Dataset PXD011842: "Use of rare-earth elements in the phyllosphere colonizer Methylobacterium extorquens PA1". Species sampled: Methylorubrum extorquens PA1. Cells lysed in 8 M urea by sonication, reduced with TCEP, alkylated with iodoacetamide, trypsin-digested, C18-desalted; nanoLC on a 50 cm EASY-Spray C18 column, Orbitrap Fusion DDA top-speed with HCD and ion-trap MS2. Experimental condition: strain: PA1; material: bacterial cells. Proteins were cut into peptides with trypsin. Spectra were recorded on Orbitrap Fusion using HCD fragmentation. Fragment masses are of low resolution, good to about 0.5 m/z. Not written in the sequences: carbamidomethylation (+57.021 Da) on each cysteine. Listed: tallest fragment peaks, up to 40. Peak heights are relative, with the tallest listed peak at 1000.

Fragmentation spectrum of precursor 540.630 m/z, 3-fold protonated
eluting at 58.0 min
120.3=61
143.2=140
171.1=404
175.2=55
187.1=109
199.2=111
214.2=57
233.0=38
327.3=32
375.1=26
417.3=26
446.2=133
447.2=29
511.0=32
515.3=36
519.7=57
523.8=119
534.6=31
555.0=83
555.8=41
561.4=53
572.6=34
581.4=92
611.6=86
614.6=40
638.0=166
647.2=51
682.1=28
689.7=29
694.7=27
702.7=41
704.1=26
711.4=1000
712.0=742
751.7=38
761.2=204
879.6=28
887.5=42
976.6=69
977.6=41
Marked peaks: 175.2 y1+ +R | 561.4 y5+ | 523.8 y9++ | 581.4 y10++ +D | 638.0 y11++ +L | 711.4 y12++ +F | 761.2 y13++ +V | 199.2 b2+ +VV | 171.1 a2+ | 446.2 y4+ or y8++
Top hit: VVFLDRESLDATVR, firm, 99%
Modified residues: none
Calculated monoisotopic mass: 1618.8679 Da
Share of listed intensity explained: 52%
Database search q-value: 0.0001
Order taken from the database: R6-L9, D10-V13